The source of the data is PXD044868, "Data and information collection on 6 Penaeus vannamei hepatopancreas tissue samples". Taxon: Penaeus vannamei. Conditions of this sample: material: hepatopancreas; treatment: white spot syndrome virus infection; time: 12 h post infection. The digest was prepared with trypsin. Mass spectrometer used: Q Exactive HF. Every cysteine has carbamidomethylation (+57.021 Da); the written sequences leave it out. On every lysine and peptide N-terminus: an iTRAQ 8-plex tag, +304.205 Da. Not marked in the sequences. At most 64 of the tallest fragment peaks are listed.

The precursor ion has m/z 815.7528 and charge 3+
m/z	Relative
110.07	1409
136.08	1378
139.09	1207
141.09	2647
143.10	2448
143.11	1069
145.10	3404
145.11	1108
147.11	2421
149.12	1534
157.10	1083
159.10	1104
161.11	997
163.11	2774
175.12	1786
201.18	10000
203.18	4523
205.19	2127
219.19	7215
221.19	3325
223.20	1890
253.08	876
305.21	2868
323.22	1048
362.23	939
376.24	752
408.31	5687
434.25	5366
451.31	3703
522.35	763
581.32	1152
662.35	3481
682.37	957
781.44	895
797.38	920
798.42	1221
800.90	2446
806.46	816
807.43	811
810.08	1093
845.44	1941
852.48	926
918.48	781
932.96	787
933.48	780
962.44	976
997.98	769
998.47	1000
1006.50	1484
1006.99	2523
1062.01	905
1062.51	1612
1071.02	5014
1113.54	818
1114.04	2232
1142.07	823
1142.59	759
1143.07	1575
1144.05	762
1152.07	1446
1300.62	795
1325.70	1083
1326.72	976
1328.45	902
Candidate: EFTVAHRPENDCYAK
Estimated confidence: firm
Modifications: only the fixed ones
Precursor mass error: -0.1 ppm
Intensity explained: 23%
Bond coverage: 9 of 14
Taxon: Penaeus vannamei
Measured neutral mass: 2444.237 Da
Order not fixed by the main ion series: H6-R7, P8-D11, C12-Y13
Ion assignments: 451.31: y1, 522.35: y2, 845.44: y4, 1300.62: y8, 797.38: y10 2+, 932.96: y13 2+, 1006.50: y14 2+, 434.25: b1, 581.32: b2, 682.37: b3, 781.44: b4, 852.48: b5, 800.90: b11 2+, 962.44: b13 2+, 997.98: b14 2+, 810.08: parent-NH3 3+, 110.07: H immonium, 136.08: Y immonium